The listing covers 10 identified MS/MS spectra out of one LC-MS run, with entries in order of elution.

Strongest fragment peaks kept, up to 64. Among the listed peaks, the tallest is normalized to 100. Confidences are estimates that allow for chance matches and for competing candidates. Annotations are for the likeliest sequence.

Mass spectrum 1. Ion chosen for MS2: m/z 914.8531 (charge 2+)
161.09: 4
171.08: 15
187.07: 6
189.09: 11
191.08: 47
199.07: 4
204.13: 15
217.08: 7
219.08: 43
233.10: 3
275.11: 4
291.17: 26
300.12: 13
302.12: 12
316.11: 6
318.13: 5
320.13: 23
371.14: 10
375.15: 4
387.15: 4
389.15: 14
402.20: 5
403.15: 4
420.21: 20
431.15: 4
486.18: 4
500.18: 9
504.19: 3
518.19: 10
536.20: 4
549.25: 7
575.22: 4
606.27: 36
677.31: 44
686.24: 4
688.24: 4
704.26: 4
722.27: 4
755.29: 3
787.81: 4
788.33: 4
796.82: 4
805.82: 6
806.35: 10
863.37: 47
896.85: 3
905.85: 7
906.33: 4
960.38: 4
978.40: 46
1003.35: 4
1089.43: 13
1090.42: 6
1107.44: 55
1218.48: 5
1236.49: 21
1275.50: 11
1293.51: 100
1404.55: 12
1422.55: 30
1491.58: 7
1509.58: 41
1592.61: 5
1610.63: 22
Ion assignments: 204.13: y2, 291.17: y3, 420.21: y4, 549.25: y5, 606.27: y6, 677.31: y7, 806.35: y8, 863.37: y9, 978.40: y10, 1107.44: y11, 1236.49: y12, 1293.51: y13, 1422.55: y14, 1509.58: y15, 755.29: y15(2+), 1610.63: y16, 805.82: y16(2+), 219.08: b2, 320.13: b3, 536.20: b5, 722.27: b7, 402.20: y4-18, 960.38: y10-18, 1089.43: y11-18, 1090.42: y11-17, 1218.48: y12-18, 1275.50: y13-18, 1404.55: y14-18, 1491.58: y15-18, 1592.61: y16-18, 302.12: b3-18, 389.15: b4-18, 518.19: b5-18, 575.22: b6-18, 704.26: b7-18, 191.08: a2, 905.85: p-18(2+), 906.33: p-17(2+), 161.09: internal TS-28, 171.08: internal TS-18, 187.07: internal EG, 189.09: internal TS, 199.07: internal SE-18, 217.08: internal SE, 233.10: internal MT, 300.12: internal TSE-18, 316.11: internal EGE, 318.13: internal TSE, 375.15: internal TSEG, 387.15: internal EAGE, 403.15: internal SEGE
Candidate peptides: {"SMTSEGEEDGEAGEESGK": "99%"}
Error: -2.0 ppm
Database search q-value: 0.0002
Protein: Reelin domain-containing protein (RvY_09979, A0A1D1VB89)

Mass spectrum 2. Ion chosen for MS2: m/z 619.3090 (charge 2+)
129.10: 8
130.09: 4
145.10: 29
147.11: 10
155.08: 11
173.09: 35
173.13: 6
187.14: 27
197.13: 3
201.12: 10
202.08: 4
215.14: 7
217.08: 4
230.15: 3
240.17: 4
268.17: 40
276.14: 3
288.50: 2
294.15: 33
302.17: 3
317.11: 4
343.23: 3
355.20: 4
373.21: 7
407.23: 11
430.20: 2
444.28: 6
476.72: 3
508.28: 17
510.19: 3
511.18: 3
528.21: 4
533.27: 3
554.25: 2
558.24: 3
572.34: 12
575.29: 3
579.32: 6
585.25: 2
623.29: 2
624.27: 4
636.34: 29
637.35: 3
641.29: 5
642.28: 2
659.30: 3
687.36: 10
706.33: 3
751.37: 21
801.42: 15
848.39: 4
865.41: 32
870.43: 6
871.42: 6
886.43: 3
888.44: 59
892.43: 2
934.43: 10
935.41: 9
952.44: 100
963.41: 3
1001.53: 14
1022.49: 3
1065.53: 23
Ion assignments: 147.11: y1, 294.15: y2, 407.23: y3, 508.28: y4, 579.32: y5, 636.34: y6, 751.37: y7, 865.41: y8, 952.44: y9, 476.72: y9(2+), 1065.53: y10, 173.09: b2, 373.21: b4, 659.30: b7, 129.10: y1-18, 130.09: y1-17, 230.15: y2-64, 276.14: y2-18, 343.23: y3-64, 444.28: y4-64, 572.34: y6-64, 801.42: y8-64, 888.44: y9-64, 934.43: y9-18, 935.41: y9-17, 1001.53: y10-64, 155.08: b2-18, 268.17: b3-18, 355.20: b4-18, 585.25: b6-17, 641.29: b7-18, 145.10: a2, 173.13: internal IS-28, 187.14: internal TI-28, 197.13: internal TI-18, 201.12: internal IS, 202.08: internal SN, 215.14: internal TI, 302.17: internal TIS, 317.11: internal SND, 430.20: internal ISND
Candidate peptides: {"ATISNDGATIM[Oxidation]K": "99%"}
Error: +1.2 ppm
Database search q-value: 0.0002
Protein: T-complex protein 1 subunit eta (RvY_09848-1, A0A1D1VCW8)

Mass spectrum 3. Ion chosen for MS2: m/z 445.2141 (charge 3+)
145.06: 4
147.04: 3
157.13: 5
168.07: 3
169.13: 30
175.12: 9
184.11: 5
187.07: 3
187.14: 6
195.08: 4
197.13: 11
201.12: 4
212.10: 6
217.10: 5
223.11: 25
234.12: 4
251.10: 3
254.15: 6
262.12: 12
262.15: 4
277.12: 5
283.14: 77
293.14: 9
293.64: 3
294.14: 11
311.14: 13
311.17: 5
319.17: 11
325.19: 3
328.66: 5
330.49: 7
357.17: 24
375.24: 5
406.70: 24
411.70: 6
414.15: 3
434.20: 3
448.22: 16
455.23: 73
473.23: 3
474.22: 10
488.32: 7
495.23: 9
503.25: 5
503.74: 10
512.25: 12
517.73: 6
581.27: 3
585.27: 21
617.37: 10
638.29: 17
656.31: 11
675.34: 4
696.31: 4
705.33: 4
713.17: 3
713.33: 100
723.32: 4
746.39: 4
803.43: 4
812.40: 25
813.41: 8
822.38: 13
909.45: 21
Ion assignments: 175.12: y1, 319.17: y3, 448.22: y4, 585.27: y5, 293.14: y5(2+), 656.31: y6, 328.66: y6(2+), 713.33: y7, 357.17: y7(2+), 812.40: y8, 406.70: y8(2+), 909.45: y9, 455.23: y9(2+), 512.25: y10(2+), 311.14: b2, 696.31: y7-17, 503.25: y10-18(2+), 503.74: y10-17(2+), 283.14: a2, 145.06: internal SG, 169.13: internal PV-28, 184.11: internal NP-28, 197.13: internal PV, 212.10: internal NP, 234.12: internal FN-28, 254.15: internal PVG, 262.12: internal FN, 311.17: internal NPV, 325.19: internal PVGA
Candidate peptides: {"YFNPVGAHESGR": "99%"}
Error: -0.5 ppm
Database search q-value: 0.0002
Protein: UDP-glucose 4-epimerase (RvY_12865-1, A0A1D1VKY0)

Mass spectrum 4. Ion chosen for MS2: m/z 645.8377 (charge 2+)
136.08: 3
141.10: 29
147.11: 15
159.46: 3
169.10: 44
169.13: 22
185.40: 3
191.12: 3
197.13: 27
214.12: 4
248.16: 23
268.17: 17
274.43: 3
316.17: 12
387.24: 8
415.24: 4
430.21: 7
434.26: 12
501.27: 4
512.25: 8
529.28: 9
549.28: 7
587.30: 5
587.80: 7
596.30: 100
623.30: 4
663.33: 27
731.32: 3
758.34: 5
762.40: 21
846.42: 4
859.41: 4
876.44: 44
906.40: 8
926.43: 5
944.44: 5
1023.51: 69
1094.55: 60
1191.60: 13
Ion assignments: 147.11: y1, 248.16: y2, 434.26: y4, 549.28: y5, 663.33: y6, 762.40: y7, 876.44: y8, 1023.51: y9, 512.25: y9(2+), 1094.55: y10, 1191.60: y11, 596.30: y11(2+), 197.13: b2, 268.17: b3, 415.24: b4, 529.28: b5, 944.44: b9, 859.41: y8-17, 430.21: y8-17(2+), 587.30: y11-18(2+), 587.80: y11-17(2+), 926.43: b9-18, 169.13: a2, 387.24: a4, 141.10: internal PA-28, 169.10: internal PA, 214.12: internal NV, 316.17: internal PAF
Candidate peptides: {"VPAFNVNDSVTK": "99%"}
Error: -0.6 ppm
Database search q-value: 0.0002
Protein: Adenosylhomocysteinase (RvY_08656-1, A0A1D1VC70)

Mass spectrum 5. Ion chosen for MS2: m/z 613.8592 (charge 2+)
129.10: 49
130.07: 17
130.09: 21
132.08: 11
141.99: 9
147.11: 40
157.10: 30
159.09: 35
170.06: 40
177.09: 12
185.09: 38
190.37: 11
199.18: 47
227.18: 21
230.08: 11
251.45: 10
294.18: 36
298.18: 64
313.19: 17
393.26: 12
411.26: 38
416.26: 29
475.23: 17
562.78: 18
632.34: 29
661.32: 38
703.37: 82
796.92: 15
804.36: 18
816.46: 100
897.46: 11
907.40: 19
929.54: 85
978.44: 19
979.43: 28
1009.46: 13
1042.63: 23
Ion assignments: 416.26: y4, 632.34: y6, 703.37: y7, 816.46: y8, 929.54: y9, 1042.63: y10, 185.09: b2, 298.18: b3, 411.26: b4, 157.10: a2, 199.18: internal IL-28, 227.18: internal IL
Candidate peptides: {"SPILIATDVAAR": "99%"}
Error: +0.7 ppm
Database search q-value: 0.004

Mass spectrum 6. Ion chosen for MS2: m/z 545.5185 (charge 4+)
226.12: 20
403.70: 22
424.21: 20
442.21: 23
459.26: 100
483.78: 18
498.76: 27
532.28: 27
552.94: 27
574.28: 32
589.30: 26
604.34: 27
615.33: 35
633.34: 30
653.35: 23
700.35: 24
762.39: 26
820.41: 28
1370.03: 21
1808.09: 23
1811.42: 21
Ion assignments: 459.26: y4, 574.28: y5, 820.41: y7, 700.35: y12(2+), 532.28: b4, 633.34: b5, 615.33: b5-18
Candidate peptides: {"VREFTM[Oxidation]AEIEHFVDPTNK": "90%"}
Error: +1.5 ppm
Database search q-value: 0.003
Protein: Glycine--tRNA ligase (RvY_09572-1, A0A1D1VBZ8)

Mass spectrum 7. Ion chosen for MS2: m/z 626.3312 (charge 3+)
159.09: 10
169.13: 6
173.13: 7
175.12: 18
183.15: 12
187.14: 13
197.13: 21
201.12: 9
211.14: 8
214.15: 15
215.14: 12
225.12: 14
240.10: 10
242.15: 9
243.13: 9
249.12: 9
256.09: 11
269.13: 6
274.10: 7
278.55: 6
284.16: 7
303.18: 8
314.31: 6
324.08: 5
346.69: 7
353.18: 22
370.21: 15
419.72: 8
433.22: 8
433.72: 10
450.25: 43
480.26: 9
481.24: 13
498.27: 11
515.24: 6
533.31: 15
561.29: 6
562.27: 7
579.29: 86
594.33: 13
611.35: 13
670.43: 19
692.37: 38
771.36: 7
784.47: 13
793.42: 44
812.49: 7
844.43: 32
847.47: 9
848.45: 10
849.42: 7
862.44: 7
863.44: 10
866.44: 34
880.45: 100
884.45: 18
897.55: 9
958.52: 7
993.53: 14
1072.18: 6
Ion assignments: 175.12: y1, 303.18: y2, 450.25: y3, 579.29: y4, 692.37: y5, 346.69: y5(2+), 793.42: y6, 880.45: y7, 993.53: y8, 242.15: b2, 370.21: b3, 498.27: b4, 611.35: b5, 884.45: b8, 433.22: y3-17, 561.29: y4-18, 562.27: y4-17, 862.44: y7-18, 863.44: y7-17, 225.12: b2-17, 353.18: b3-17, 480.26: b4-18, 481.24: b4-17, 594.33: b5-17, 866.44: b8-18, 214.15: a2, 173.13: internal LS-28, 187.14: internal TL-28, 197.13: internal TL-18, 201.12: internal LS, 215.14: internal TL, 243.13: internal IE, 256.09: internal DGT-18, 274.10: internal DGT
Candidate peptides: {"QLQQIDGTLSTIEFQR": "99%"}
Error: +1.5 ppm
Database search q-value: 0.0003

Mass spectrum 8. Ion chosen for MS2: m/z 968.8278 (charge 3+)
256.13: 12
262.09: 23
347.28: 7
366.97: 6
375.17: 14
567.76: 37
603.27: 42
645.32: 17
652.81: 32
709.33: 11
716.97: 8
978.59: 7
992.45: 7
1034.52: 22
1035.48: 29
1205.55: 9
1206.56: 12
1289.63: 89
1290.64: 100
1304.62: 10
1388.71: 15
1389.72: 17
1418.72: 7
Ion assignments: 1034.52: y10, 1289.63: y13, 645.32: y13(2+), 1388.71: y14, 262.09: b2, 375.17: b3, 1205.55: b12, 1304.62: b13, 256.13: internal PAS, 1206.56: b12 iso1, 1290.64: y13 iso1, 1389.72: y14 iso1
Candidate peptides: {"NM[Oxidation]ITGTSQADVAVLVVPASPGEFEAGISK": "90%"}
Error: +1.0 ppm
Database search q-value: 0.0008

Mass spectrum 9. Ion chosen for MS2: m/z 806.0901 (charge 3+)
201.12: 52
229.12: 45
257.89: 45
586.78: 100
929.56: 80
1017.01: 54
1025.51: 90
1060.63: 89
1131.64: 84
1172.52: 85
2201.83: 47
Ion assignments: 929.56: y8, 1060.63: y9, 1131.64: y10, 229.12: b2, 1025.51: b10, 1172.52: b11, 586.78: b11(2+), 201.12: a2
Candidate peptides: {"VETAPHSFVGM[Oxidation]LAMDQSLLLLK": "90%"}
Error: -2.4 ppm
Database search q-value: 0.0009
Protein: TEP1-F (RvY_13322, A0A1D1VMF5)

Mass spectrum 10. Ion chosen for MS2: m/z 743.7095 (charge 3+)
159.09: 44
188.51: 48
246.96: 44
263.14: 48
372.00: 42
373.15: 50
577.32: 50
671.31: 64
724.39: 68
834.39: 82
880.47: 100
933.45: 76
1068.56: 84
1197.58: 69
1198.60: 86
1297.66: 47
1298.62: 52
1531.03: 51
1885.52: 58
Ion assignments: 577.32: y5, 724.39: y6, 880.47: y8, 1068.56: y10, 1197.58: y11, 373.15: b3, 671.31: b7, 834.39: b8, 933.45: b9, 263.14: internal VY, 159.09: imm(W)
Candidate peptides: {"WGEAGAVYVVESTGVFTTIDK": "90%"}
Error: +2.9 ppm
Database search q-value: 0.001
Protein: Glyceraldehyde-3-phosphate dehydrogenase (RvY_09238-1, A0A1D1VB48)

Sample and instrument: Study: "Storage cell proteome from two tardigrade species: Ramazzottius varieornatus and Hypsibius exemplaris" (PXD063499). The study covers Ramazzottius varieornatus and Hypsibius exemplaris. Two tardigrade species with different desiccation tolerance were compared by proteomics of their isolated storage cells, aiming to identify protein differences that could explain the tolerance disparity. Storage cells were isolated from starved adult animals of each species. Storage cells from 100 starved adults per replicate isolated in HBSS, filtered (35 µm), processed with iST kit (lysis, trypsin digestion); nanoLC C18 120 min gradient, Orbitrap Exploris 480 with FAIMS (CV -45/-60), DDA HCD. Sample conditions: material: storage cells; treatment: starved 48 h. Digestion protease: trypsin. The mass spectrometer used was Orbitrap Exploris 480, with HCD as the fragmentation method.